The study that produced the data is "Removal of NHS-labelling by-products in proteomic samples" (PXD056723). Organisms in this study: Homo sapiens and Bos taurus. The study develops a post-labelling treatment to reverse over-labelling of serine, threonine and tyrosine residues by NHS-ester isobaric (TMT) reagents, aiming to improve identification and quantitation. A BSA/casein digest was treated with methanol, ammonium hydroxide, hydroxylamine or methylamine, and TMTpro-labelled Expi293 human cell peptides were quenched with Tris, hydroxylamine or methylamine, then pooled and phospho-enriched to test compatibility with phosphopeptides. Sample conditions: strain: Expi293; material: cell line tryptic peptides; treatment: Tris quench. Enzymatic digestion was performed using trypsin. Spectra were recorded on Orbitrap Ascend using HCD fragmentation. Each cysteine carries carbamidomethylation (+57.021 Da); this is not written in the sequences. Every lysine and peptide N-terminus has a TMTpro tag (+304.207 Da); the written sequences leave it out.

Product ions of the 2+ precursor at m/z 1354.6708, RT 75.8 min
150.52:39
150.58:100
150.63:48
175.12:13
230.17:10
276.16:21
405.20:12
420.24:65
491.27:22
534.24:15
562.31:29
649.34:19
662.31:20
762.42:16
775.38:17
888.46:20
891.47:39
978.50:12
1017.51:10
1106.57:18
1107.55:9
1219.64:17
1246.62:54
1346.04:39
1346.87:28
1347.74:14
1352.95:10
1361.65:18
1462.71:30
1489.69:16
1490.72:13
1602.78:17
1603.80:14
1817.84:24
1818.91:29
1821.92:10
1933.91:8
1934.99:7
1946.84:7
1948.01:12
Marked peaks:
- y1, 175.12
- y2, 276.16
- y3, 405.20
- b1, 420.24
- b2, 491.27
- y4, 534.24
- b3, 562.31
- b4, 649.34
- y5, 662.31
- b5, 762.42
- y6, 775.38
- y7, 888.46
- b6, 891.47
- b7, 978.50
- y8, 1017.51
- b8, 1106.57
- b9, 1219.64
- y10, 1246.62
- y11, 1361.65
- b11, 1462.71
- y12, 1489.69
- y13, 1602.78
- y15, 1817.84
- b15, 1933.91
Sequence: DAASLESQLQDTQELLQEETR
Estimated confidence: almost certain, 99%
Formula: C106[13C]7H187N29[15N]2O45; Calculated mass: 2707.3473 Da; Bond coverage: 19 of 20; Taxon: Homo sapiens